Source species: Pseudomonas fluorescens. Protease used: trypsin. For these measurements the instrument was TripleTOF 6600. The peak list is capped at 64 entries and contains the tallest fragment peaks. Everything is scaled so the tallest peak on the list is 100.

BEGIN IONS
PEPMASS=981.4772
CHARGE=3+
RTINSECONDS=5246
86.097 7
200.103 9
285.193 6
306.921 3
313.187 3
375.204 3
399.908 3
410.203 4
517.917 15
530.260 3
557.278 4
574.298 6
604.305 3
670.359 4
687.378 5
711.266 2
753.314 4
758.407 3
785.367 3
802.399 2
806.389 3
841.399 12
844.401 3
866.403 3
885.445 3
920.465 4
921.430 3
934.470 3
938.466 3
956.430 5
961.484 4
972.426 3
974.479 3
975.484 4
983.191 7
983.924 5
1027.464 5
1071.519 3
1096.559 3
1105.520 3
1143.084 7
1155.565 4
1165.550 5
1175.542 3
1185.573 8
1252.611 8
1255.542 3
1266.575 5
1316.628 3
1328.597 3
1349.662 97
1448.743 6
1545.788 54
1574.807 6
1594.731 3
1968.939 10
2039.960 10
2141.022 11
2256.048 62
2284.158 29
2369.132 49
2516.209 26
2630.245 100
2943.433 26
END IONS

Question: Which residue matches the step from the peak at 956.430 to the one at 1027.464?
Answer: With a residue mass of 71.037, alanine (A) matches the gap of 71.034.

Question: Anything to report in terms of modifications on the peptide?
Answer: No, none to report.

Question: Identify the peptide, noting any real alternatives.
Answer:
1. AAGINFLDTAEMYPVPPKADTYATTER, probability 0.99

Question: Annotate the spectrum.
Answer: 841.399 y7, 956.430 y8, 1027.464 y9, 1155.565 y10, 1252.611 y11, 1349.662 y12, 1448.743 y13, 1545.788 y14, 920.465 y16 2+, 1968.939 y17, 2039.960 y18, 2141.022 y19, 2256.048 y20, 2369.132 y21, 2516.209 y22, 2630.245 y23, 200.103 b3, 313.187 b4, 574.298 b6, 687.378 b7, 802.399 b8, 974.479 b10, 410.203 b5-NH3, 557.278 b6-NH3, 670.359 b7-NH3, 885.445 b9-H2O, 285.193 a4, 975.484 precursor-H2O 3+, 375.204 internal INF, 86.097 imm. L/I

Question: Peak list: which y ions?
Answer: y7, y8, y9, y10, y11, y12, y13, y14, y16, y17, y18, y19, y20, y21, y22 and y23.

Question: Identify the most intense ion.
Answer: Assignment for m/z 2630.245: y23, i.e. the last 23 residues (NFLDTAEMYPVPPKADTYATTER), charge 1+.